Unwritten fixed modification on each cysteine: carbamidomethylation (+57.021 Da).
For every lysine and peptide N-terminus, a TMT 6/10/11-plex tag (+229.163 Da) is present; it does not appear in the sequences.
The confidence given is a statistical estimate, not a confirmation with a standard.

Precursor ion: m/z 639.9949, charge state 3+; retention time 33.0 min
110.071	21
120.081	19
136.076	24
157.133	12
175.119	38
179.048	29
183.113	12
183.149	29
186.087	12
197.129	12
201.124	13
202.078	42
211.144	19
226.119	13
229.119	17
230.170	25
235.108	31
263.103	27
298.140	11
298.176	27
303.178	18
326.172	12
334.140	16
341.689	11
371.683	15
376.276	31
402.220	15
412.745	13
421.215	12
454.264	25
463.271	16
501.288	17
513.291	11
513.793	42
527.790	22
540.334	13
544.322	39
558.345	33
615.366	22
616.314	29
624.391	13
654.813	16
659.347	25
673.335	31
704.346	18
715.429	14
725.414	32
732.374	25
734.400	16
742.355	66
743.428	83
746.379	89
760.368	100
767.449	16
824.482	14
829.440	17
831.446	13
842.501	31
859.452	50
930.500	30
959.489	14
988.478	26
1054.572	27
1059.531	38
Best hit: GDVDGSVEALSDQLQR
Estimated probability: 0.99
Formula: C76[13C]4H133N22[15N]O31
Precursor error: -0.7 ppm
Bond coverage: 11 of 15
Observed mass: 1916.963 Da
Interpreted peaks: [(760.368, "b(6)"), (746.379, "y(6)"), (742.355, "b(6)-H2O"), (544.322, "y(4)"), (175.119, "y(1)"), (673.335, "b(5)"), (930.500, "y(8)"), (616.314, "b(4)"), (988.478, "b(8)"), (732.374, "a(6)"), (659.347, "y(5)"), (230.170, "tag ion"), (303.178, "y(2)"), (501.288, "b(3)"), (402.220, "b(2)"), (959.489, "parent^2")]

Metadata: The sample was prepared from Chryseobacterium sp. P567. Cells lysed in 8 M urea/1% SDS with sonication, BCA quantified, reduced, alkylated, digested; peptides TMT-labelled, pooled, fractionated by high-pH C18 UPLC; fractions analysed on Orbitrap Exploris 480. The proteins had been digested by trypsin. Acquisition: HCD on Orbitrap Exploris 480.